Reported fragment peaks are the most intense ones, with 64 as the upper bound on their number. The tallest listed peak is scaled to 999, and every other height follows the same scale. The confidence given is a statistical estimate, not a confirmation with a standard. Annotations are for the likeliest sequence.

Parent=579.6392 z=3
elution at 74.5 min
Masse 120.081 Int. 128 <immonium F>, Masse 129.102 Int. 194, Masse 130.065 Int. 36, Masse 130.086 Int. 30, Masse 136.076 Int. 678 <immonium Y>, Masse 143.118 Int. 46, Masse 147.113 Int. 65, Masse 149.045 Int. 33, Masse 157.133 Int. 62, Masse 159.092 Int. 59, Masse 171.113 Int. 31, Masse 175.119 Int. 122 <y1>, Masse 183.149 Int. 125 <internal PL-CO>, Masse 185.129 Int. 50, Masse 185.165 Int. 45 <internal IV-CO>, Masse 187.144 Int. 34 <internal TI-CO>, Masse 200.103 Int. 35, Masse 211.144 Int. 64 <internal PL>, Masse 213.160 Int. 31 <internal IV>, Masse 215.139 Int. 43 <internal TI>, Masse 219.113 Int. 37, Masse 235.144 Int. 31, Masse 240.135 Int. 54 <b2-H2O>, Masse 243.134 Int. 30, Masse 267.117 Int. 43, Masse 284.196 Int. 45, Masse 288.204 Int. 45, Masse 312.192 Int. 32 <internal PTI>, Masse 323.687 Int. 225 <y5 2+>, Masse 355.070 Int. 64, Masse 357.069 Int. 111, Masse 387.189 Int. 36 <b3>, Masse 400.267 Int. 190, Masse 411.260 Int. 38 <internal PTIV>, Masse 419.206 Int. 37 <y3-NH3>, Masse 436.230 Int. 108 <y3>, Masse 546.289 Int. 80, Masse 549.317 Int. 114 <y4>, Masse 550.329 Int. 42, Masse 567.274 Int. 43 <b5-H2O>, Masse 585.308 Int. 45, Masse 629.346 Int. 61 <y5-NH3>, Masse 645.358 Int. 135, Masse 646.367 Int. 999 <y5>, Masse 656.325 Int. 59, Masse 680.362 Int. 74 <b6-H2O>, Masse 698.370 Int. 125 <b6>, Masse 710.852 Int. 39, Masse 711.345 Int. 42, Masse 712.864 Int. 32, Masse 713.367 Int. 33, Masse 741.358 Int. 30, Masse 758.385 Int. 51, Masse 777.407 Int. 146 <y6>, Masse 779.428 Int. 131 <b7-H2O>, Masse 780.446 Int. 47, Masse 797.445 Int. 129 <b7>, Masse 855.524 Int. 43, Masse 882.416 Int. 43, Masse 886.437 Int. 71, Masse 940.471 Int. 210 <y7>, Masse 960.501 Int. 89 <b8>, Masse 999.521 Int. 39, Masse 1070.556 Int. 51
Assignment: EKEPTIVYMPLFNR (0.99)
Modifications: none | Formula: C80H125N19O22S | Theoretical neutral mass: 1735.8967 Da | Precursor mass error: -0.6 ppm | Residues whose order the peaks leave open: E1-E3, P4-I6, F12-N13

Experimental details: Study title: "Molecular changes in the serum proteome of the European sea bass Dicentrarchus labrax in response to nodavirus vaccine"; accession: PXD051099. organism=Dicentrarchus labrax. Sample conditions: material: blood serum. The digestion used trypsin. Measured on Orbitrap Exploris 480.